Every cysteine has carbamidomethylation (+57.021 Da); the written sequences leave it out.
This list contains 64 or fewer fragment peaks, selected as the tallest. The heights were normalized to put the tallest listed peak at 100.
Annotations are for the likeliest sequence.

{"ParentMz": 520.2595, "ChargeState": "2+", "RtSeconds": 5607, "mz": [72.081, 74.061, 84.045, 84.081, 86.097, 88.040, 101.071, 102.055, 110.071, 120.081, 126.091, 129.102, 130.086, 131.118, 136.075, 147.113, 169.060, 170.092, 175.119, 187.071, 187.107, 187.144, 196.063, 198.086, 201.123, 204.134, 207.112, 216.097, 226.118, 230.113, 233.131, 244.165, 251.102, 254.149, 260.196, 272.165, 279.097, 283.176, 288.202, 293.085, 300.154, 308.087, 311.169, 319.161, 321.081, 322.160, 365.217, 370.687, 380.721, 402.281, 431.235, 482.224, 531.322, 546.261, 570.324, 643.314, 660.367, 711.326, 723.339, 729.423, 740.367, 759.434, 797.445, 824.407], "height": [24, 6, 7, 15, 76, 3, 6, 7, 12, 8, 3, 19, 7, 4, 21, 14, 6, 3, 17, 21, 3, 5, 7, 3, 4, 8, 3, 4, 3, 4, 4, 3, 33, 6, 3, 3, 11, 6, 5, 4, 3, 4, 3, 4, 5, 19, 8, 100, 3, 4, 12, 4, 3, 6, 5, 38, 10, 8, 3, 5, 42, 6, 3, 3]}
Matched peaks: immonium T 74.061, immonium Q-NH3 84.045, immonium K-NH3 84.081, immonium L/I 86.097, immonium D 88.040, immonium Q 101.071, y1-H2O 129.102, y1-NH3 130.086, immonium Y 136.075, y1 147.113, y2-NH3 187.107, b3-H2O 198.086, y2 204.134, b3 216.097, b4-H2O 311.169, y3 319.161, y4 482.224, y6 711.326, y7 824.407
First choice: GGTLTQYDGK 90%
Monoisotopic mass: 1038.4982 Da
Backbone bonds with an ion: 6 of 9
Protein: UTP--glucose-1-phosphate uridylyltransferase (ugp2a, A0A8M2B230)
Protein's organism: Danio rerio
Order not shown by the fragments: G1-T3, T5-Q6
Probable co-eluting peptide: EGIPPDQQR (2+, m/z 520.26): y1 175.119, b2 187.071, b3 300.154, y3 431.235, y4 546.261, y5 643.314, y6 740.367

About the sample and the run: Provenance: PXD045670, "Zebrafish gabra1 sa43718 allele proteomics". Source organism: Danio rerio. Conditions of this sample: material: whole brain homogenate. Proteolysis was carried out with trypsin. What were the spectra measured on? Q Exactive.